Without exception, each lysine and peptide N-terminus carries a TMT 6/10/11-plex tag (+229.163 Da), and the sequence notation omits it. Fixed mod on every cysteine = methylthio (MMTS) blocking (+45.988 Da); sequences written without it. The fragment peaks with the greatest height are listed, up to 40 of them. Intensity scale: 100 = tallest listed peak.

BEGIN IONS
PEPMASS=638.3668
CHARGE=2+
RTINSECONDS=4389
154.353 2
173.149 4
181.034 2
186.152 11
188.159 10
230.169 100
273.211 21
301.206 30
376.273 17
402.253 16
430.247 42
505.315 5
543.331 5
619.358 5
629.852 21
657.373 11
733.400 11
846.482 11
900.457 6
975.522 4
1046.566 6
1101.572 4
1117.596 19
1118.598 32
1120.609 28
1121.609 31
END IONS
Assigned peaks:
230.169 tag ion
273.211 a1
301.206 b1
376.273 y1
402.253 a2
430.247 b2
505.315 y2
543.331 b3
619.358 y3
629.852 precursor-NH3(2+)
657.373 b4
733.400 y4
846.482 y5
900.457 b6
975.522 y6
ID: AELNNEK
Reliability: 0.99
Error: -3.6 ppm
Matched intensity: 67%
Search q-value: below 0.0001

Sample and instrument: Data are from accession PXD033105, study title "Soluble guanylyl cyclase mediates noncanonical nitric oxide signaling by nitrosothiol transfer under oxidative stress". Species listed for the study: Mus musculus and Rattus norvegicus. Digestion protease: trypsin. The data come from Q Exactive HF.